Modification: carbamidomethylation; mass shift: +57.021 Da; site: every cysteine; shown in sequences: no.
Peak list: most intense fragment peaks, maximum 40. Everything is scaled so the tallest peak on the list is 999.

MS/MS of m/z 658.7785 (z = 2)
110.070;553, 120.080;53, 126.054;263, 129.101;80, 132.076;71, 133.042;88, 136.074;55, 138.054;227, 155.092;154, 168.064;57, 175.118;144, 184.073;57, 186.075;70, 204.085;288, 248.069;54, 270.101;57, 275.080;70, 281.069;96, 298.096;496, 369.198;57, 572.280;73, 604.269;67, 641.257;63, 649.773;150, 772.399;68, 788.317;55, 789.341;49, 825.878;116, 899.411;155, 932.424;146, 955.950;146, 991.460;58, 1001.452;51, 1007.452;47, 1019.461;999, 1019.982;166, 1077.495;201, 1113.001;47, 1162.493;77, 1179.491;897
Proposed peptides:
  HCSCLSFSYR (prob. 0.99)
PTMs: only the fixed ones
Elemental formula: C55H81N17O17S2
Mass error: -1.0 ppm
Intensity explained: 59%
Peak annotations: y8 = 1019.461, y9 = 1179.491, immonium H = 110.070, b2 = 298.096, p-H2O++ = 649.773, y7 = 932.424, y1 = 175.118, immonium C(cam) = 133.042, y4 = 572.280, y6 = 772.399, a2 = 270.101, immonium Y = 136.074, int CS = 248.069, immonium F = 120.080, y8-H2O = 1001.452

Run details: Material from Lepeophtheirus salmonis was analysed. The study characterises major vault protein paralogues in the salmon louse and their expression across tissues. A single gel band at about 100 kDa from cement of adult female lice was analysed by proteomics to identify the protein. Experimental condition: material: cement (egg string material); time: adult female; extract: SDS-PAGE gel band at 100 kDa. The peptides result from digestion with trypsin. MS2 spectra: HCD, acquired on Orbitrap Eclipse.